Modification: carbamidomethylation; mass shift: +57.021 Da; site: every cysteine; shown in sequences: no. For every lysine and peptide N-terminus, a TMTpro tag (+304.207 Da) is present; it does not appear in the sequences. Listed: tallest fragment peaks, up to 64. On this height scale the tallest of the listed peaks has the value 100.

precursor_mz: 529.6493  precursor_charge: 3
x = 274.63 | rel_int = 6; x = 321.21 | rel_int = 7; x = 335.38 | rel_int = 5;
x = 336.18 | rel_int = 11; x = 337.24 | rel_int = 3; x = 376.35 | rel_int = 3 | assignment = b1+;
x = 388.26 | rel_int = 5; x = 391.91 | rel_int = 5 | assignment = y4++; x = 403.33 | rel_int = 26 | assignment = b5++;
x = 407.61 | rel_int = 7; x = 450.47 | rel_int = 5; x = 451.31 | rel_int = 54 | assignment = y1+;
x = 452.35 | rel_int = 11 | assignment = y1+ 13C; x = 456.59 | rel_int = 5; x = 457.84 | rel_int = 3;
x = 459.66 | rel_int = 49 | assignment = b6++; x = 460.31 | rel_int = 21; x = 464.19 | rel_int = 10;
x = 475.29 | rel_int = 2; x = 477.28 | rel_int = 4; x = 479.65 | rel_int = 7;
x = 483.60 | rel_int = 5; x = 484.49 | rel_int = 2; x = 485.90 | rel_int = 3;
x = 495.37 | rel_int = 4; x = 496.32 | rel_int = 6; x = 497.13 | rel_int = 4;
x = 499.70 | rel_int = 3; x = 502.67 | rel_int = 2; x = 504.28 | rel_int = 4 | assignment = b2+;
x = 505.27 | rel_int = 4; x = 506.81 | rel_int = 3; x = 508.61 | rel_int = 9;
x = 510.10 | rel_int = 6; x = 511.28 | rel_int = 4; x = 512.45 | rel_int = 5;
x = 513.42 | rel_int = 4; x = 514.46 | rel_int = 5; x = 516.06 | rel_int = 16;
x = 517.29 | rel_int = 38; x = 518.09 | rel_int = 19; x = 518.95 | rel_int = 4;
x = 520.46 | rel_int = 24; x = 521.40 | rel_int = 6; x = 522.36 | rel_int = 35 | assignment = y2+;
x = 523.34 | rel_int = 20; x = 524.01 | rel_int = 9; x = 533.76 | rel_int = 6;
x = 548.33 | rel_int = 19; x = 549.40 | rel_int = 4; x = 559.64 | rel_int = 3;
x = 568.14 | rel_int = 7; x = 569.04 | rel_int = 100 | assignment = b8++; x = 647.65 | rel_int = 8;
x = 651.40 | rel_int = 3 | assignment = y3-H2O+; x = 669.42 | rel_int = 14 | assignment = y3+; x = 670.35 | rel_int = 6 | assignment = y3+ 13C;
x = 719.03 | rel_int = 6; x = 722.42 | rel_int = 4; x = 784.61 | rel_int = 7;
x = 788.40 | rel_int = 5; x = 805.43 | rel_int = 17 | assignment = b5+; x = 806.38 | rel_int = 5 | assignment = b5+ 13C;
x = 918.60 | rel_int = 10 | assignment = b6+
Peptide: AQTAELFAK 0.99
Modified residues: only the fixed ones
Calculated mass: 1585.9325 Da
Share of listed intensity explained: 48%
Bonds covered: 6 of 8
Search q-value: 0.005
Protein match: DnaJ homolog subfamily C member 13 (DNAJC13, O75165)
Residues: 1873-1881

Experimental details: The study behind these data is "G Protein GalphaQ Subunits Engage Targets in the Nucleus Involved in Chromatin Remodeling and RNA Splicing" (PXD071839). Sample organism: Homo sapiens. The digestion used trypsin. The fragmentation method was CID, and the measurements were made on Orbitrap Fusion. MS2 resolution: low (0.5 m/z tolerance).